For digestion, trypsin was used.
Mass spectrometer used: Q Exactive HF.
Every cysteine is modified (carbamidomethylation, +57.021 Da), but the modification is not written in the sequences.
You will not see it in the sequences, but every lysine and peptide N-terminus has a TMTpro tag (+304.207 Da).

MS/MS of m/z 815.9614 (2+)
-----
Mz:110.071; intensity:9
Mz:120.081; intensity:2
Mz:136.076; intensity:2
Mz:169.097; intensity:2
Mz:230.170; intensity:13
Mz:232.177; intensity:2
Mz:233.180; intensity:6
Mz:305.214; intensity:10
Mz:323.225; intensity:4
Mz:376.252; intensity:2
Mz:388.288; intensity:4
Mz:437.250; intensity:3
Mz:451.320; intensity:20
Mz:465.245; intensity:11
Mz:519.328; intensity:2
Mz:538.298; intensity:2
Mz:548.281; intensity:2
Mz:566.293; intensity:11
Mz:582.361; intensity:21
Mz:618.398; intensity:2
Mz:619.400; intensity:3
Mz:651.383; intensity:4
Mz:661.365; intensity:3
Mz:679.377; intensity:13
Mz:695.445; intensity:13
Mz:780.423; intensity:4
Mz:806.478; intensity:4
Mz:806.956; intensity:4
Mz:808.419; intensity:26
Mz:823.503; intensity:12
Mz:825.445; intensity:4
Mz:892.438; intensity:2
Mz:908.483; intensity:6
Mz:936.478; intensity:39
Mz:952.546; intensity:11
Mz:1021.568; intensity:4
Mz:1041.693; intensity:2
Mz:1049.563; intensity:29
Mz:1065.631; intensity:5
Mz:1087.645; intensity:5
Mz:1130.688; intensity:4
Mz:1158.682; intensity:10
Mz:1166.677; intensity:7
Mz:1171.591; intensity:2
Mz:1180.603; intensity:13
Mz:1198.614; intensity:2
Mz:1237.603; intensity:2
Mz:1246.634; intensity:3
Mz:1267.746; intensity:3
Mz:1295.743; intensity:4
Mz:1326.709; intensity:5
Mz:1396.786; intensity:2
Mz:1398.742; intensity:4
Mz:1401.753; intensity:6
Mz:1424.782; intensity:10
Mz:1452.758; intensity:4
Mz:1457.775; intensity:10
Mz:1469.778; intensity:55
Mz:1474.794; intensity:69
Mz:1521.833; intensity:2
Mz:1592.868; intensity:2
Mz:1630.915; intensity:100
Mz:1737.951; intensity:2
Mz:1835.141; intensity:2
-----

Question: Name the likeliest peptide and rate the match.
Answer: {"CTLEQIMK": 0.99}

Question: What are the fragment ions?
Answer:
451.32 → y1 +K
582.36 → y2 +M
695.45 → y3 +I
823.50 → y4 +Q
952.55 → y5 +E
1065.63 → y6 +L
1166.68 → y7 +T
465.25 → b1 +C
566.29 → b2 +T
679.38 → b3 +L
808.42 → b4 +E
936.48 → b5 +Q
1049.56 → b6 +I
1180.60 → b7 +M
806.48 → y4-NH3
548.28 → b2-H2O
661.37 → b3-H2O
437.25 → a1
538.30 → a2
651.38 → a3
780.42 → a4
908.48 → a5
1021.57 → a6
806.96 → precursor-H2O 2+
1630.92 → precursor
305.21 → intact tag